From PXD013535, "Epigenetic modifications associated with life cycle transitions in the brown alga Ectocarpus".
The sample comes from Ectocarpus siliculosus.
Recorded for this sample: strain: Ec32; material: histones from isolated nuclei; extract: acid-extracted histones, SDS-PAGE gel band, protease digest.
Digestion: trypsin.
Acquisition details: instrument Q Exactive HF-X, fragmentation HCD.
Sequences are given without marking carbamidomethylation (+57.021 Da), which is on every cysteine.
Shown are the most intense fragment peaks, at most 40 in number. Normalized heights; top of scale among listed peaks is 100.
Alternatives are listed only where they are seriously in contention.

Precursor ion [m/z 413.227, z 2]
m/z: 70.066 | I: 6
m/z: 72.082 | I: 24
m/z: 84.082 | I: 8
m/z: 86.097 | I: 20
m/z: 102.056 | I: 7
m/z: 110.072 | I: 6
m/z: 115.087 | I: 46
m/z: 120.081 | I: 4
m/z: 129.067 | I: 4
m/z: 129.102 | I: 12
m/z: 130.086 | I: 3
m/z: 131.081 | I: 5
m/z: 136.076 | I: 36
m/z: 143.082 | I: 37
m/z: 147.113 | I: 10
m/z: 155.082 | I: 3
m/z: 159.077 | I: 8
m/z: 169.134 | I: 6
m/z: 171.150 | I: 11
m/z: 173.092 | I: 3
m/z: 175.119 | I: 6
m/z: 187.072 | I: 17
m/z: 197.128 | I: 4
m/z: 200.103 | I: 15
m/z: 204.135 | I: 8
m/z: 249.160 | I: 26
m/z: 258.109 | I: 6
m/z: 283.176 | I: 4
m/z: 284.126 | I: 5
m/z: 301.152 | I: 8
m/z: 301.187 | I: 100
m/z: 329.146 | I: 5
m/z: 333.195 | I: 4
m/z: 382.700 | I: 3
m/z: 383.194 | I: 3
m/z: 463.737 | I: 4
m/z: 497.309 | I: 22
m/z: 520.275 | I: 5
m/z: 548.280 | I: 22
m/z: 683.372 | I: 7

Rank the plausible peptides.
1. AAGEPVPGK (confident)

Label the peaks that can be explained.
147.113 [y1], 204.135 [y2], 301.187 [y3], 497.309 [y5], 249.160 [y5++], 683.372 [y7], 143.082 [b2], 200.103 [b3], 329.146 [b4], 129.102 [y1-H2O], 130.086 [y1-NH3], 283.176 [y3-H2O], 115.087 [a2], 301.152 [a4], 129.067 [internal AG], 155.082 [internal PG], 159.077 [internal GE-CO], 169.134 [internal PV-CO], 187.072 [internal GE], 197.128 [internal PV], 258.109 [internal AGE], 284.126 [internal GEP], 383.194 [internal GEPV], 70.066 [imm(P)], 72.082 [imm(V)], 84.082 [imm(K-NH3)], 102.056 [imm(E)]

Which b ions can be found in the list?
b2, b3 and b4.

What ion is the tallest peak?
Peak m/z 301.187 -> y3: the last 3 residues (PGK), charge 1+.

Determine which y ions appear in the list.
y1, y2, y3, y5 and y7.

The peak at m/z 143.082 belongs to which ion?
The ion observed at m/z 143.082 is b2. It represents the first 2 residues (AA), charge 1+.